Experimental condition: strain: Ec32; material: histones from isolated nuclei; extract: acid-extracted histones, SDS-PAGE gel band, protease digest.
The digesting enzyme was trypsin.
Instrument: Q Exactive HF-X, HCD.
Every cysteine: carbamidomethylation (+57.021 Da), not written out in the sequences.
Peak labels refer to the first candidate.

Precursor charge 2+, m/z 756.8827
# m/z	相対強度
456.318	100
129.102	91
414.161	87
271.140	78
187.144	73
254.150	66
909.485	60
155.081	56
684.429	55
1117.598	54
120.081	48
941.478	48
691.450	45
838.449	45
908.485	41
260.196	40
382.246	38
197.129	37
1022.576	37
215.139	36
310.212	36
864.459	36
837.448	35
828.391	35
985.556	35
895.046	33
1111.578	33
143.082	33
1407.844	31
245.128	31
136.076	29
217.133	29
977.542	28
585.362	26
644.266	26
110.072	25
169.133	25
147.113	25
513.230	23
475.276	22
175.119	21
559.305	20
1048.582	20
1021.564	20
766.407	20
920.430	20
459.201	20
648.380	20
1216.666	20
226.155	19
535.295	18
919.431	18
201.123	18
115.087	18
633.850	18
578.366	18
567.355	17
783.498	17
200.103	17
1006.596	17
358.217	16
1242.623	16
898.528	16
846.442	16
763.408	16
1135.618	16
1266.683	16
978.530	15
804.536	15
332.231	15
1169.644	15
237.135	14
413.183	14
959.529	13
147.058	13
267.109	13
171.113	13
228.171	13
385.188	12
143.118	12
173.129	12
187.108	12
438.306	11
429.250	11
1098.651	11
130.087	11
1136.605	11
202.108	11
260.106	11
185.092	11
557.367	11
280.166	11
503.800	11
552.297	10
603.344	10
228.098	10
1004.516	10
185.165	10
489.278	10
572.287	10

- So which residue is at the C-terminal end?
  E = glutamate.

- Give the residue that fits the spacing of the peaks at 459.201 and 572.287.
  For a gap of 113.086, the match is leucine or isoleucine (L/I), with residue mass 113.084.

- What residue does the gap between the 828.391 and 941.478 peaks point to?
  Subtraction gives 113.087, which matches the residue mass of leucine or isoleucine (L/I) (113.084).

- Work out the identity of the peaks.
  414.161 -> y3, 271.140 -> b3, 941.478 -> y8, 828.391 -> y7, 1111.578 -> y10, 143.082 -> b2, 644.266 -> y5, 110.072 -> imm(H), 513.230 -> y4, 459.201 -> b5, 115.087 -> a2, 1242.623 -> y11, 572.287 -> b6

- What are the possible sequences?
  #1 AAQMGILALMVHEE [confident]